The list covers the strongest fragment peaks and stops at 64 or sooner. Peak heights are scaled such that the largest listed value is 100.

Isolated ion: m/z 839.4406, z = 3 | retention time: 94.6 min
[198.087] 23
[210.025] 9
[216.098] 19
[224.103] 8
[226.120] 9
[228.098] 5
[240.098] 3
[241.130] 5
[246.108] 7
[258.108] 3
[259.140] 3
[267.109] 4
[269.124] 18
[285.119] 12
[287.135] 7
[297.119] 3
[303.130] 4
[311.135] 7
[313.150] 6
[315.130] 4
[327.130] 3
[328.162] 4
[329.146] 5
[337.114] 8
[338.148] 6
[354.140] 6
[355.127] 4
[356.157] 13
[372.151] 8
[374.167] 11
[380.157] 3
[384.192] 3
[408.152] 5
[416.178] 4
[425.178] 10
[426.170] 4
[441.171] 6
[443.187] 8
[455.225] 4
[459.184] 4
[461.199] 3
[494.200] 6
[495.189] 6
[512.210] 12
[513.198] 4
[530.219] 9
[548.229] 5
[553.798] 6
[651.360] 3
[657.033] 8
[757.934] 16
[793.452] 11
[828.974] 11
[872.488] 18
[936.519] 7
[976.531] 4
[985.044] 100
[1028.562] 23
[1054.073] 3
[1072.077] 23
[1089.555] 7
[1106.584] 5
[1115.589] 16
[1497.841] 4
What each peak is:
* 1106.584 = y10
* 553.798 = y10^2
* 757.934 = y14^2
* 793.452 = y15^2 +A
* 828.974 = y16^2 +A
* 872.488 = y17^2 +S
* 936.519 = y18^2 +Q
* 985.044 = y19^2 +P
* 1028.562 = y20^2 +S
* 1072.077 = y21^2 +S
* 1115.589 = y22^2 +S
* 216.098 = b3 +GAS
* 287.135 = b4 +A
* 374.167 = b5 +S
* 461.199 = b6 +S
* 548.229 = b7 +S
* 1089.555 = y10-NH3
* 651.360 = y12-NH3^2
* 1497.841 = y14-NH3
* 976.531 = y19-NH3^2
* 198.087 = b3-H2O
* 269.124 = b4-H2O
* 356.157 = b5-H2O
* 443.187 = b6-H2O
* 530.219 = b7-H2O
* 259.140 = a4
* 226.120 = int. PQ
* 228.098 = int. SAS-H2O
* 246.108 = int. SAS
* 313.150 = int. SPQ
* 455.225 = int. PQSAA
Candidate: GASASSSPQSAAPVVLPPLRC(cam)PGGPR 90%
Modified residues: carbamidomethylation on C21; Elemental formula: C107H178N34O34S; Bonds covered: 11 of 25; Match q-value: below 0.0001; Protein: rRNA adenine N(6)-methyltransferase (LtaPh_3508900, A0A640KTY2); Residues: 171-196; Protein's organism: Leishmania tarentolae

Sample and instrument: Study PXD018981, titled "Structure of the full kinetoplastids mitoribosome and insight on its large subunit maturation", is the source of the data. Species listed for the study: Leishmania tarentolae and Trypanosoma cruzi cruzi. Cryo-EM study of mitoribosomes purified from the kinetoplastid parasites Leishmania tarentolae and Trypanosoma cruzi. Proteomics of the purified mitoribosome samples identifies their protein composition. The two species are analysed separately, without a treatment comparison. Digestion protease: trypsin. Tandem mass spectra were obtained on Q Exactive by means of HCD fragmentation.